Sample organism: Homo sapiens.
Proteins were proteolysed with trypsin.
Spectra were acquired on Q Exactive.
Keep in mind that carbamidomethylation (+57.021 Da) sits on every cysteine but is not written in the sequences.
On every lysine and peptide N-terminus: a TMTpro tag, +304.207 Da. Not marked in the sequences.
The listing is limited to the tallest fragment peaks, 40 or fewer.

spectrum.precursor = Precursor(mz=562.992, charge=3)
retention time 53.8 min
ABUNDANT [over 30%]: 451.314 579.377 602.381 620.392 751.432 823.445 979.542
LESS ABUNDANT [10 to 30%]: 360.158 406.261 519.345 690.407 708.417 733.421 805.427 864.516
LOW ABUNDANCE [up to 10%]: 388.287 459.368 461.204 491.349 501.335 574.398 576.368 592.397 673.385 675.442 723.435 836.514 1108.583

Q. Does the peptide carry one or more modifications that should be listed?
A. No, there is none to report.

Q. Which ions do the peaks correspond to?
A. y1 +K 451.314, y2 +Q 579.377, y3 +E 708.417, y4 +D 823.445, b1 +T 406.261, b2 +I 519.345, b3 +T 620.392, b4 +M 751.432, b5 +L 864.516, b6 +D 979.542, b7 +E 1108.583, y3-18 690.407, y4-18 805.427, b2-18 501.335, b3-18 602.381, b4-18 733.421, a2 491.349, a3 592.397, a4 723.435, int MLD 360.158, int TMLD 461.204

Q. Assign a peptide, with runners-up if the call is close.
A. TITMLDEQK
Confidence in the match: 0.99
Competing matches: none in contention

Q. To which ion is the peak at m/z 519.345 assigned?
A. It is b2 at m/z 519.345: the first 2 residues (TI), charge 1+.

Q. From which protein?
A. Synaptosomal-associated protein 23 (SNAP23, O00161), residues 41 to 49.

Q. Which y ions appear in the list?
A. y1, y2, y3 and y4.

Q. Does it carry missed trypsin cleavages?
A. It has none.